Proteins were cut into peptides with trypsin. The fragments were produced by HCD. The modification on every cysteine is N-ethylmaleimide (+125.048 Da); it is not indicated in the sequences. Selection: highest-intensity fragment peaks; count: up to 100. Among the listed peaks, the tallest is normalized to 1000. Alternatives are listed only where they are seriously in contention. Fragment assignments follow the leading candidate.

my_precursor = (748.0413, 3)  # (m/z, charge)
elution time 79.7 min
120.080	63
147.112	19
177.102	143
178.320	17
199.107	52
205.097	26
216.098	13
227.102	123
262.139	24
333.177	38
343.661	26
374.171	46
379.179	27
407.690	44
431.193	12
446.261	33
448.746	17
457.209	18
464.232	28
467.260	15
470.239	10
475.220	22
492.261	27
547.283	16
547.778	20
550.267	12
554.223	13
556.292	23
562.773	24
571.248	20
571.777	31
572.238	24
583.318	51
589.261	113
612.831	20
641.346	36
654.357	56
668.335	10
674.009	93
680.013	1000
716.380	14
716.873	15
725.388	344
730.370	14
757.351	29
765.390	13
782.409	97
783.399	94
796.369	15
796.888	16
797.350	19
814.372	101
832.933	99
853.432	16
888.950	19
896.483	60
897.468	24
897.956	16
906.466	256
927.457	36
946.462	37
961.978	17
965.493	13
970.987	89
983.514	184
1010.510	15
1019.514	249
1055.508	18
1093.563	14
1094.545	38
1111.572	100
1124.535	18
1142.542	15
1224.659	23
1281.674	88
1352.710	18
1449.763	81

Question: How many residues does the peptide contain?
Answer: Its length is 21 residues.

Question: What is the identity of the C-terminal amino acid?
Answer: Lysine, K.

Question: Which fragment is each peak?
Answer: 147.11 = y1+ | 262.14 = y2+ | 333.18 = y3+ | 446.26 = y4+ | 583.32 = y5+ | 654.36 = y6+ | 783.40 = y7+ | 896.48 = y8+ | 448.75 = y8++ | 983.51 = y9+ | 492.26 = y9++ | 1111.57 = y10+ | 556.29 = y10++ | 1224.66 = y11+ | 612.83 = y11++ | 1281.67 = y12+ | 641.35 = y12++ | 1352.71 = y13+ | 1449.76 = y14+ | 725.39 = y14++ | 782.41 = y15++ | 832.93 = y16++ | 906.47 = y17++ | 970.99 = y18++ | 1019.51 = y19++ | 680.01 = y19+++ | 205.10 = b2+ | 431.19 = b4+ | 765.39 = y7-H2O+ | 1093.56 = y10-H2O+ | 1094.55 = y10-NH3+ | 547.28 = y10-H2O++ | 547.78 = y10-NH3++ | 716.38 = y14-H2O++ | 716.87 = y14-NH3++ | 897.47 = y17-H2O++ | 897.96 = y17-NH3++ | 961.98 = y18-H2O++ | 1010.51 = y19-H2O++ | 946.46 = b18-H2O++ | 177.10 = a2+ | 199.11 = int PE-CO | 216.10 = int TN | 227.10 = int PE | 374.17 = int FPE | 467.26 = int PAGLQ | 475.22 = int PEFT | 589.26 = int PEFTN | 120.08 = imm. F

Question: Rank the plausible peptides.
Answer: GFPEFTNPAGLQSLEAHLADK, probability 99%